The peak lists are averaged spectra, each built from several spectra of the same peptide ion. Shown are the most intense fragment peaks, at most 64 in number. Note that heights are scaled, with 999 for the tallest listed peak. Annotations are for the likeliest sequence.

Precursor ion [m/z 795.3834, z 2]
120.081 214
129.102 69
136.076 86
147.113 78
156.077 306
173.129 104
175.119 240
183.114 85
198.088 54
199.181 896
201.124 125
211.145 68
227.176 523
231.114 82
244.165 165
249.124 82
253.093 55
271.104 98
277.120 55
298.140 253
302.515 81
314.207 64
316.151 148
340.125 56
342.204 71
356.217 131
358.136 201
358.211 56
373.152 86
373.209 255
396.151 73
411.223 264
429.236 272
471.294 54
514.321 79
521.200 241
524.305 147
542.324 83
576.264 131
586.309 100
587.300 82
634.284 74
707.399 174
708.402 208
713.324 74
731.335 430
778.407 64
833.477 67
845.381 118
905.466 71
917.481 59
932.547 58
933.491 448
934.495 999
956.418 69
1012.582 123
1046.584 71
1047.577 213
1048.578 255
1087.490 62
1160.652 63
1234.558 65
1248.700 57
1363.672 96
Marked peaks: Imm-F = 120.081, Imm-Y = 136.076, y1 = 156.077, a2 = 199.181, b2 = 227.176, y2-H2O = 253.093, y2 = 271.104, y3-H2O = 340.125, b3 = 356.217, y3 = 358.136, y4 = 521.200, internal-PLYSD = 576.264, y5 = 634.284, y6-H2O = 713.324, y6 = 731.335, y7 = 845.381, y8-NH3 = 956.418, y9 = 1087.490, y10 = 1234.558
First choice: IIEFNQNPLYSDH [confident]
Mods: none
Theoretical neutral mass: 1588.7522 Da
From protein: Soluble pyridine nucleotide transhydrogenase (sthA, P27306)
Location: 63-75
Species: Escherichia coli
Residues the ladder does not order: N5-Q6

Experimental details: Sample source (organism): Escherichia coli. Fragmentation technique: HCD.